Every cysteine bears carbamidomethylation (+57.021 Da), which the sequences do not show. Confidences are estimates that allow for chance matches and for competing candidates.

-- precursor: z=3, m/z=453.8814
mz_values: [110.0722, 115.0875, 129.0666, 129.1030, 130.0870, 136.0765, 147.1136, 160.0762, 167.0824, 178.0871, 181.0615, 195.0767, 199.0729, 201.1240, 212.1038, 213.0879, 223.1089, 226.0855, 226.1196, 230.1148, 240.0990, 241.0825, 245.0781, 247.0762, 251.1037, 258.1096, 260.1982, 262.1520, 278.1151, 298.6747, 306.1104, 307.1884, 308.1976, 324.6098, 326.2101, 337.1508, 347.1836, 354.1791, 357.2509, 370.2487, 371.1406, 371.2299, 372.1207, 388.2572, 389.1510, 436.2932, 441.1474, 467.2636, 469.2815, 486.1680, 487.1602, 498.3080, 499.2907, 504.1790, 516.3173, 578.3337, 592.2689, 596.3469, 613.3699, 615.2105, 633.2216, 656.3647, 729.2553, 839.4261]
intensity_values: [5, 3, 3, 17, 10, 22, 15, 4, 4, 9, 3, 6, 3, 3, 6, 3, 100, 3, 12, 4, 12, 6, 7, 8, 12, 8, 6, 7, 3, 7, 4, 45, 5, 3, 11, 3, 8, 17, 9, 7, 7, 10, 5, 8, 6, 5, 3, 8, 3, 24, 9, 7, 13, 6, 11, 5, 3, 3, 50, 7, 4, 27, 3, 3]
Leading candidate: QEMDENPQQLK, probability 99%
PTMs: none | Elemental formula: C55H90N16O22S | Calculated monoisotopic mass: 1358.6136 Da | Error: +6.4 ppm | Cleavages seen: 9 of 10 | Protein: B-cell antigen receptor complex-associated protein beta chain (CD79B, P40259) | Species: Homo sapiens | Measured neutral mass: 1358.622 Da | Stretches of unproven order: Q1-E2
Ions assigned: 129.1030 is y1-H2O; 130.0870 is y1-NH3; 147.1136 is y1; 212.1038 is int NP; 226.1196 is int PQ; 230.1148 is a2; 240.0990 is b2-H2O; 241.0825 is b2-NH3; 245.0781 is int DE; 247.0762 is int MD; 258.1096 is b2; 260.1982 is y2; 298.6747 is y5-NH3++; 307.1884 is y5++; 354.1791 is int PQQ; 370.2487 is y3-H2O; 371.1406 is b3-H2O; 371.2299 is y3-NH3; 372.1207 is b3-NH3; 388.2572 is y3; 389.1510 is b3; 467.2636 is int PQQL; 486.1680 is b4-H2O; 498.3080 is y4-H2O; 499.2907 is y4-NH3; 504.1790 is b4; 516.3173 is y4; 596.3469 is y5-NH3; 613.3699 is y5; 615.2105 is b5-H2O; 633.2216 is b5; 729.2553 is b6-H2O; 839.4261 is y7-NH3

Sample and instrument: Sample origin: Homo sapiens. The peptides come from proteins digested with trypsin. Acquired with HCD fragmentation.